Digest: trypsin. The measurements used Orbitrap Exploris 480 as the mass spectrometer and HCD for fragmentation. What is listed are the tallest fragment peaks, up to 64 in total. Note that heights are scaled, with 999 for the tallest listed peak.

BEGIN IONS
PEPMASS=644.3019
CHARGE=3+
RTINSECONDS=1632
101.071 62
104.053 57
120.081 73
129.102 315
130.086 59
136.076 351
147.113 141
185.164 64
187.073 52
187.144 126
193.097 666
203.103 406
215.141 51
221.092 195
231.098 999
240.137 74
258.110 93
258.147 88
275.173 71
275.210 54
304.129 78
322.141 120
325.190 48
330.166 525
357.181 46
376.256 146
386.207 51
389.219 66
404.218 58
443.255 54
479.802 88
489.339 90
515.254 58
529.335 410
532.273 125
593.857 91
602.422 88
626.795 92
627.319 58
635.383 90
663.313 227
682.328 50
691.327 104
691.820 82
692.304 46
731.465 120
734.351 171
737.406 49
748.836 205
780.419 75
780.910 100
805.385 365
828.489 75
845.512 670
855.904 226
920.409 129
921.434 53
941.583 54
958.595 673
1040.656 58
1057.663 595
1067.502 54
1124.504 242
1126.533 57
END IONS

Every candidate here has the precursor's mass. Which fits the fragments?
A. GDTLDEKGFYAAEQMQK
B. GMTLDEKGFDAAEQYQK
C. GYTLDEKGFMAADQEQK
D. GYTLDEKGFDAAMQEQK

D, GYTLDEKGFDAAMQEQK. How many b and y ions match? 5 for A, 2 for B, 14 for C and 16 for D.

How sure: 0.99
Marked peaks:
- 101.071: immonium Q
- 104.053: immonium M
- 120.081: immonium F
- 129.102: y_1-H2O
- 130.086: y_1-NH3
- 136.076: immonium Y
- 147.113: y_1
- 193.097: a_2
- 221.092: b_2
- 258.110: internal DAA
- 258.147: y_2-NH3
- 275.173: y_2
- 304.129: b_3-H2O
- 322.141: b_3
- 330.166: internal TLD
- 386.207: y_3-H2O
- 404.218: y_3
- 515.254: y_4-NH3
- 532.273: y_4
- 626.795: y_11^2+
- 663.313: y_5
- 682.328: y_12-H2O^2+
- 691.327: y_12^2+
- 734.351: y_6
- 748.836: y_13^2+
- 805.385: y_7
- 855.904: y_15^2+
- 920.409: y_8
- 1067.502: y_9
- 1124.504: y_10